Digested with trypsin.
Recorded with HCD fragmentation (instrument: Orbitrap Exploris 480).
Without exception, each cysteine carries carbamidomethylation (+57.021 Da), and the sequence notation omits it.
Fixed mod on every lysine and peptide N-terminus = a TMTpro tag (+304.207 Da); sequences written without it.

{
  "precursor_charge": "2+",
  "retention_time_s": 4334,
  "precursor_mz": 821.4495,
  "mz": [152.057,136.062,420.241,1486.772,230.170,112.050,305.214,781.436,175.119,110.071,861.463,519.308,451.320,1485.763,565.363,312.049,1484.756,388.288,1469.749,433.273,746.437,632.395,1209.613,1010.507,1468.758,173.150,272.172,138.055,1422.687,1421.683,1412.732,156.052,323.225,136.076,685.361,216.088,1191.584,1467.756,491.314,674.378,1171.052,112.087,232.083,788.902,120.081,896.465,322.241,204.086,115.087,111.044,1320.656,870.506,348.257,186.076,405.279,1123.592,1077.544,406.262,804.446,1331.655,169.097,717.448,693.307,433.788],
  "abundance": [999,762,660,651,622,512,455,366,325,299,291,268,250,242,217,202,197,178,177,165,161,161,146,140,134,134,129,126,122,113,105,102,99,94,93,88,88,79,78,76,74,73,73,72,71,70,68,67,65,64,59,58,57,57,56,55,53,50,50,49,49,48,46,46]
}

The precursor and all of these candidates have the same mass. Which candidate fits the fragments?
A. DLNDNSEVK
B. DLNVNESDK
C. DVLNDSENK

DVLNDSENK, candidate C. Ion matches (b and y): 3 for A, 5 for B and 13 for C.

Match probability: 99%
Assigned peaks: 305.214 whole tag; 420.241 b1; 451.320 y1; 491.314 a2; 519.308 b2; 565.363 y2; 632.395 b3; 746.437 b4; 781.436 y4; 861.463 b5; 896.465 y5; 1010.507 y6; 1077.544 b7; 1123.592 y7; 1191.584 b8